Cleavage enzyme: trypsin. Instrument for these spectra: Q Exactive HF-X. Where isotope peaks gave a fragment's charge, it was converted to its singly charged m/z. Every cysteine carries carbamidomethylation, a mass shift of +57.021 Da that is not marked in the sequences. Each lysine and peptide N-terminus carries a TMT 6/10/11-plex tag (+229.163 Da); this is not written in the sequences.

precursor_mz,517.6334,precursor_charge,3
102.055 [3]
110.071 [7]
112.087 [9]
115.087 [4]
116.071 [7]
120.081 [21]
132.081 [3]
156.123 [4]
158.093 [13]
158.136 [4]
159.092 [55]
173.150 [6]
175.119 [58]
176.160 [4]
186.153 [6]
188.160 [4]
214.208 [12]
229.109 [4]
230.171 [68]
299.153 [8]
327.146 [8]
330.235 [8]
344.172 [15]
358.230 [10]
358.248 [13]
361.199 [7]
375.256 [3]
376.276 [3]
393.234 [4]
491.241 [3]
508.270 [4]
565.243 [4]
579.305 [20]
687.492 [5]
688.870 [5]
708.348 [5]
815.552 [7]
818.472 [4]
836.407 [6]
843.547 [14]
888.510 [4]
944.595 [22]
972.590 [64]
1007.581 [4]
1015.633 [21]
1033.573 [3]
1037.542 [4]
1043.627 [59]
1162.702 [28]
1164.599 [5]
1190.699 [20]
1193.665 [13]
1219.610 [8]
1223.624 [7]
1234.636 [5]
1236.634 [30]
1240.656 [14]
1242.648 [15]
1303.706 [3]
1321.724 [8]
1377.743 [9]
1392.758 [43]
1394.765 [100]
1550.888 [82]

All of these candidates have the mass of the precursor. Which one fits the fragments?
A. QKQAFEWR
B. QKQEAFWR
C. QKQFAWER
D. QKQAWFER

QKQEAFWR, option B. b and y ions that find a matching peak: 9 for A, 13 for B, 7 for C and 7 for D.

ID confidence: 99%
Explained peaks:
y1	175.119
y2	361.199
y3	508.270
y4	579.305
y5	708.348
y6	836.407
y7	1193.665
b1	358.230
b2^2	358.248
b3	843.547
b4	972.590
b5	1043.627
b6	1190.699
y1-NH3	158.093
y2-NH3	344.172
y3-NH3	491.241
a1	330.235
a2	687.492
a3	815.552
a4	944.595
a5	1015.633
a6	1162.702
parent	1550.888
imm E	102.055
imm R-NH3	112.087
imm F	120.081
imm W	159.092
intact tag	230.171